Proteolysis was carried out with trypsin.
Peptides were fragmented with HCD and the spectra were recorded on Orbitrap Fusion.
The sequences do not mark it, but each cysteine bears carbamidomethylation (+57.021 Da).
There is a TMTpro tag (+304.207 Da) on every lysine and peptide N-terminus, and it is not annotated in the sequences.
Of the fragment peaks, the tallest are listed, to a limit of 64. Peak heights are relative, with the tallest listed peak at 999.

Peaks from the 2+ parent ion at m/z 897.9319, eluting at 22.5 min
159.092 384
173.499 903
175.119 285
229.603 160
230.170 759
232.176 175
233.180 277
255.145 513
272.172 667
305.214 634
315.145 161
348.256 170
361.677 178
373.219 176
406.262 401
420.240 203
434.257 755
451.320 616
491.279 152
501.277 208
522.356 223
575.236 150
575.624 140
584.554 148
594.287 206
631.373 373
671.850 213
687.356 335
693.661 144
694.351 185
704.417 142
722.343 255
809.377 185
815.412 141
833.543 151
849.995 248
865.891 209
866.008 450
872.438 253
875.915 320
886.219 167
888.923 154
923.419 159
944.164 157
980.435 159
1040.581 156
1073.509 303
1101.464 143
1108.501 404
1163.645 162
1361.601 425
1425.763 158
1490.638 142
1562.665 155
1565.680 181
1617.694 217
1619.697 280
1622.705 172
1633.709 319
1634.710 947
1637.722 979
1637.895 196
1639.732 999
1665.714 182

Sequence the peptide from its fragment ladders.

Precursor m/z 897.9319, charge 2+, neutral mass 1793.849 Da.

Starting from water plus a proton (19.018), the y series reads from the C-terminus:
y1 175.119: +156.101 = R
y2 272.172: +97.053 = P
y3 373.219: +101.047 = T
y4 501.277: +128.058 = Q
y5 687.356: +186.079 = W
y6 815.412: +128.056 = Q
y7 872.438: +57.026 = G
y9 1073.509: +201.071 = a gap that may be N + S (this step gives no order)
y11 1361.601: +288.092 = a gap that may be C(+57.02) + Q (this step gives no order)
From the last y ion to the intact peptide (MH+): 433.26 = E with the terminal +304.21

The b ladder begins at 1.007 (a proton) and is read from the N-terminus:
b1 434.257: +433.250 = E with the terminal +304.21
b2 594.287: +160.030 = C(+57.02)
b3 722.343: +128.056 = Q
b4 809.377: +87.034 = S
b5 923.419: +114.042 = N
b6 980.435: +57.016 = G
b7 1108.501: +128.066 = Q

Sequence matched: ECQSNGQWQTPR (theoretical mass 1793.844 Da).

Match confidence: 99%
Fragment ions: 434.257 (b1+), 272.172 (y2+), 305.214 (cleaved tag), 255.145 (y2-NH3+), 1361.601 (y11+), 1108.501 (b7+), 406.262 (a1+), 159.092 (Imm-W), 687.356 (y5+), 1073.509 (y9+), 175.119 (y1+), 722.343 (b3+), 872.438 (y7+), 501.277 (y4+), 594.287 (b2+), 694.351 (a3+), 809.377 (b4+), 373.219 (y3+), 980.435 (b6+), 923.419 (b5+), 888.923 (parent-H2O++), 815.412 (y6+)